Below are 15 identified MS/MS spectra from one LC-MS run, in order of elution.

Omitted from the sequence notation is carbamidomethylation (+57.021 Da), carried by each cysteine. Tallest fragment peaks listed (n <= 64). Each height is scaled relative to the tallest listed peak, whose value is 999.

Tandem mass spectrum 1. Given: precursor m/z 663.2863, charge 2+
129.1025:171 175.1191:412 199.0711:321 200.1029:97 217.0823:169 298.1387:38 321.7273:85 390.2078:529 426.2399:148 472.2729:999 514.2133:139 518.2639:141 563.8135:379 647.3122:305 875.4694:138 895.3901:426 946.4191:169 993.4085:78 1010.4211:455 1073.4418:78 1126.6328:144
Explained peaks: 175.1191 y1, 199.0711 b2-H2O, 217.0823 b2, 298.1387 b3-H2O, 390.2078 y3, 514.2133 b5-H2O, 518.2639 y4, 647.3122 y5, 895.3901 y7, 946.4191 y8-CH4SO, 1010.4211 y8
Ranked matches:
#1 ESVDTM[Oxidation]EQSQR 0.99
Formula: C50H84N16O24S
Backbone bonds with an ion: 7 of 10

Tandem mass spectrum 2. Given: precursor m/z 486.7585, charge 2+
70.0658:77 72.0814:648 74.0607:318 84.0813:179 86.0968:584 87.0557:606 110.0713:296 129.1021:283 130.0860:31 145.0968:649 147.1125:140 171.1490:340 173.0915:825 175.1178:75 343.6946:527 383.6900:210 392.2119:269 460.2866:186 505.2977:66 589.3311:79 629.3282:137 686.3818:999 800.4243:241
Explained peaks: 70.0658 imm P, 74.0607 a1, 86.0968 imm L/I, 87.0557 imm N, 145.0968 a2, 173.0915 b2, 175.1178 y1, 343.6946 y6(2+), 460.2866 y4, 589.3311 y5, 686.3818 y6, 800.4243 y7
Ranked matches:
#1 TANPEATLR 0.99
Formula: C40H69N13O15
Backbone bonds with an ion: 5 of 8

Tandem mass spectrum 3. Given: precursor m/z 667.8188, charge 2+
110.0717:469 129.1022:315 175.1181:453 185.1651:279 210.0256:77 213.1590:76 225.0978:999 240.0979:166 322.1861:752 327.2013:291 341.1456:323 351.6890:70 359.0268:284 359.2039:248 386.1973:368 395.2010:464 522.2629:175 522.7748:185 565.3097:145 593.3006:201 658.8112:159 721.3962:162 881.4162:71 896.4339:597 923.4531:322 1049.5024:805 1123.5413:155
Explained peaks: 175.1181 y1, 240.0979 b2, 322.1861 y2, 341.1456 b3, 522.2629 y4, 593.3006 y5, 658.8112 parent-H2O(2+), 721.3962 y6, 923.4531 y8
Ranked matches:
#1 [Gln->pyro-Glu]-QQTASDKAAEFR 0.99
Formula: C56H87N17O21
Backbone bonds with an ion: 8 of 11

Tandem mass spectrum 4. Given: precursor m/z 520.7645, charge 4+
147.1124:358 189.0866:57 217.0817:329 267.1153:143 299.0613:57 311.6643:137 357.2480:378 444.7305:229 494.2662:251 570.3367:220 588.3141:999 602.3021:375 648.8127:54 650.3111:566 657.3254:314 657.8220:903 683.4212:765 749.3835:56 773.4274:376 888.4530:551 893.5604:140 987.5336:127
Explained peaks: 147.1124 y1, 189.0866 int SE-CO, 217.0817 int SE, 444.7305 y8(2+), 494.2662 y9(2+), 588.3141 y5, 602.3021 y11(2+), 650.3111 b5, 657.3254 y12-H2O(2+), 657.8220 y12-NH3(2+), 749.3835 b6, 773.4274 y7, 888.4530 y8, 987.5336 y9
Ranked matches:
#1 TKEQYVQSEVDGKPTGWK 0.90
Formula: C92H142N24O31
Backbone bonds with an ion: 8 of 17

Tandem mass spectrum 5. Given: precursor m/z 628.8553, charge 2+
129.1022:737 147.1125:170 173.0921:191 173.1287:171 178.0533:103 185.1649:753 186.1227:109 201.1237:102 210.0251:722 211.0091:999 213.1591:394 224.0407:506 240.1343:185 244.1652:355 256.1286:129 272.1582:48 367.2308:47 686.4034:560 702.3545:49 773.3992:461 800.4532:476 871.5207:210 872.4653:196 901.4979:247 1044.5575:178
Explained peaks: 129.1022 y1-H2O, 147.1125 y1, 185.1649 a2, 213.1591 b2, 244.1652 y2, 272.1582 int VTA, 367.2308 b4-H2O, 702.3545 y6, 773.3992 y7, 872.4653 y8, 1044.5575 y10
Ranked matches:
#1 LVTAVACAQVPK 0.99
Formula: C55H97N15O16S
Backbone bonds with an ion: 6 of 11

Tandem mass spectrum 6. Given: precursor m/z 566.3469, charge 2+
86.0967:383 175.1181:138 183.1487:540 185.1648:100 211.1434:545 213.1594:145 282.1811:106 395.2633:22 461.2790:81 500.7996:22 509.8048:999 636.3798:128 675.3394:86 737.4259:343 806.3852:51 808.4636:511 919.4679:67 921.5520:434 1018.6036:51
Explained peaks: 86.0967 imm L/I, 175.1181 y1, 183.1487 a2, 211.1434 b2, 282.1811 int PLA, 395.2633 b4, 461.2790 y8(2+), 500.7996 y9-H2O(2+), 509.8048 y9(2+), 636.3798 y5, 737.4259 y6, 808.4636 y7, 921.5520 y8, 1018.6036 y9
Ranked matches:
#1 LPLATSFVKR 0.99
Formula: C53H90N14O13
Backbone bonds with an ion: 6 of 9

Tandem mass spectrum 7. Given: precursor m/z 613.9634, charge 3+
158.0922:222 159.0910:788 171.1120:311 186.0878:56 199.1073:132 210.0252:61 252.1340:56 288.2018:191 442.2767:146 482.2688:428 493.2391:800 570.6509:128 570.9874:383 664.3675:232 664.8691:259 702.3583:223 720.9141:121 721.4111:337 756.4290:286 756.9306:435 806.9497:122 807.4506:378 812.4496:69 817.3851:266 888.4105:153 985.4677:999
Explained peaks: 158.0922 a2, 159.0910 imm W, 171.1120 int GL, 186.0878 b2, 199.1073 int PT, 482.2688 y4, 493.2391 y9(2+), 702.3583 y6, 817.3851 y7, 888.4105 y8, 985.4677 y9
Ranked matches:
#1 NAQQGLGWPADGYPTHK 0.90
Formula: C82H118N24O25
Backbone bonds with an ion: 6 of 16

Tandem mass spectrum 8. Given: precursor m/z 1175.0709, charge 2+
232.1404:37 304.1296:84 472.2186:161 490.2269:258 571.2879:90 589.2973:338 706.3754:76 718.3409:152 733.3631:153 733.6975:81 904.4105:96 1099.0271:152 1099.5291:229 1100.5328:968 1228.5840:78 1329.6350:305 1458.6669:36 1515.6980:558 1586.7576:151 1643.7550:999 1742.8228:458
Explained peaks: 232.1404 y2, 304.1296 b3-H2O, 490.2269 b5-H2O, 589.2973 b6-H2O, 706.3754 b7, 718.3409 y7, 904.4105 y9, 1100.5328 y11, 1228.5840 y12, 1329.6350 y13, 1458.6669 y14, 1515.6980 y15, 1586.7576 y16, 1643.7550 y17, 1742.8228 y18
Ranked matches:
#1 SSFVSVVGAGETQPVADNATAEGR 0.90
Formula: C98H157N29O38
Backbone bonds with an ion: 11 of 23

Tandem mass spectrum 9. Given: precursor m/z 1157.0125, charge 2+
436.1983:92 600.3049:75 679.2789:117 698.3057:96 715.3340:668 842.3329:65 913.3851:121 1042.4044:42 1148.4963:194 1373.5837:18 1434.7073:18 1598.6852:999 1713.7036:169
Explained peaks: 436.1983 y3, 600.3049 b6, 679.2789 y6, 698.3057 b7-NH3, 715.3340 b7, 842.3329 y7, 913.3851 y8, 1042.4044 y9, 1148.4963 parent-NH3(2+), 1373.5837 y12, 1598.6852 y14, 1713.7036 y15
Ranked matches:
#1 SKNNGVDPQSMIEAYGADTCR 0.90
Formula: C93H149N29O36S2
Backbone bonds with an ion: 8 of 20

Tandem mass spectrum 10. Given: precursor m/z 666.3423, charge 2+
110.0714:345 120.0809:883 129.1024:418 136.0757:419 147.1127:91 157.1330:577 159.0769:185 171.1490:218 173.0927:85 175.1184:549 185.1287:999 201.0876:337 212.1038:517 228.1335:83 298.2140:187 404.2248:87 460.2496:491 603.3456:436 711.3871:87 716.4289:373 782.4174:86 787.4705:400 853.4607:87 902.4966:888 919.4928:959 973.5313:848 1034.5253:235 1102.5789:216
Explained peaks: 159.0769 b2, 175.1184 y1, 212.1038 b3-H2O, 603.3456 y5, 716.4289 y6, 787.4705 y7, 902.4966 y8, 973.5313 y9, 1102.5789 y10
Ranked matches:
#1 ASAEADALSEVIR 0.99
Formula: C55H94N16O22
Backbone bonds with an ion: 8 of 12

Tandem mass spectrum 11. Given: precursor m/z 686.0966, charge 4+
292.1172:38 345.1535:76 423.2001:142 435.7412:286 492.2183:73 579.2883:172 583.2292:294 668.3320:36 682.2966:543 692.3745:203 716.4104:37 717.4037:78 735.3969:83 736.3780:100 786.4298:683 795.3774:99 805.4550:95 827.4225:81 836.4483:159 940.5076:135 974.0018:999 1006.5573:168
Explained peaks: 292.1172 b5(2+), 423.2001 b4, 579.2883 y4, 583.2292 b5, 668.3320 int PARDEV, 682.2966 b6, 692.3745 y5, 786.4298 y13(2+), 795.3774 b7, 805.4550 y6, 974.0018 y16(2+)
Ranked matches:
#1 HDAVCVLPYDPARDEVVLIEQFR 0.90
Formula: C122H189N33O37S
Backbone bonds with an ion: 8 of 22

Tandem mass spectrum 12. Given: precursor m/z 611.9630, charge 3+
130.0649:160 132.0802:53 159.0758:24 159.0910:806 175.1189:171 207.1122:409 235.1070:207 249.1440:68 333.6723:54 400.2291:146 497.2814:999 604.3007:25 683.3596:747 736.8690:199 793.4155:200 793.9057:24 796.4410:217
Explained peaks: 159.0758 int SA, 159.0910 imm W, 175.1189 y1, 207.1122 a2, 235.1070 b2, 249.1440 y4(2+), 333.6723 y5-NH3(2+), 400.2291 y3, 497.2814 y4, 683.3596 y5, 796.4410 y6
Ranked matches:
#1 SFVESACAWIWPPQR 0.90
Formula: C85H120N22O22S
Backbone bonds with an ion: 6 of 14

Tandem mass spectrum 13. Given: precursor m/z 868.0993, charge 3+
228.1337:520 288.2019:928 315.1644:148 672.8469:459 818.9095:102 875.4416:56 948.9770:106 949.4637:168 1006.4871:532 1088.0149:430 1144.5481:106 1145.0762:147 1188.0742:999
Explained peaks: 228.1337 b2, 288.2019 y2, 315.1644 b3, 672.8469 y11(2+), 818.9095 y13(2+), 875.4416 y14(2+), 948.9770 y15(2+), 949.4637 b8-NH3, 1006.4871 y16(2+), 1088.0149 y17(2+), 1144.5481 y18(2+), 1188.0742 y19(2+)
Ranked matches:
#1 VQSLYDFLYEPPRFVTDEDIR 0.90
Formula: C120H176N28O37
Backbone bonds with an ion: 9 of 20

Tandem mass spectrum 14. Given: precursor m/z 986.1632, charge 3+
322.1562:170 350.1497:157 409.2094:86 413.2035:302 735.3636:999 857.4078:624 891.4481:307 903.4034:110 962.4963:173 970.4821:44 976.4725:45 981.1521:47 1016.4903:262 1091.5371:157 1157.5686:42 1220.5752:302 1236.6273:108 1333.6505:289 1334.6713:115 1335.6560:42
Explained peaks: 409.2094 y3, 735.3636 y6, 891.4481 y8, 962.4963 y9, 976.4725 b9, 1091.5371 y10, 1220.5752 y11, 1236.6273 b11, 1333.6505 y12
Ranked matches:
#1 GMVNNKFNAFIMQKLEEAGVPTQFDK 0.90
Formula: C132H206N34O39S2
Backbone bonds with an ion: 9 of 25

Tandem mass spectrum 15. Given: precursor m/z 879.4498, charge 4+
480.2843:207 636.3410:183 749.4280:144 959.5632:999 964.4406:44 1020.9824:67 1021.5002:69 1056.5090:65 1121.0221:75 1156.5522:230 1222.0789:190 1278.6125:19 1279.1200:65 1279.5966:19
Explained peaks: 480.2843 y8(2+), 636.3410 y5, 749.4280 y6, 959.5632 y8, 964.4406 b16(2+), 1020.9824 b17(2+), 1056.5090 b18(2+), 1121.0221 b19(2+), 1156.5522 b20(2+), 1222.0789 b21(2+), 1278.6125 b22(2+)
Ranked matches:
#1 TQKPDQCLGEWIDREALAEAMIPLIGQLYR 0.90
Formula: C155H248N42O47S2
Backbone bonds with an ion: 9 of 29

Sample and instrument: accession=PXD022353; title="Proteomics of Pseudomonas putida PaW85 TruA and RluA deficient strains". Sample species: Pseudomonas putida KT2440. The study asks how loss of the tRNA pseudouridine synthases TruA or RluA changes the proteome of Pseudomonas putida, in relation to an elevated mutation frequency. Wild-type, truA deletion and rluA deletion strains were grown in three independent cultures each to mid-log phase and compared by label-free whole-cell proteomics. Experimental condition: strain: PaW85 (KT2440 isogenic); material: whole cells; genotype: wild type; medium: M9 glucose + casamino acids; time: mid-log phase. Protease: trypsin. Instrument for these spectra: LTQ Orbitrap XL.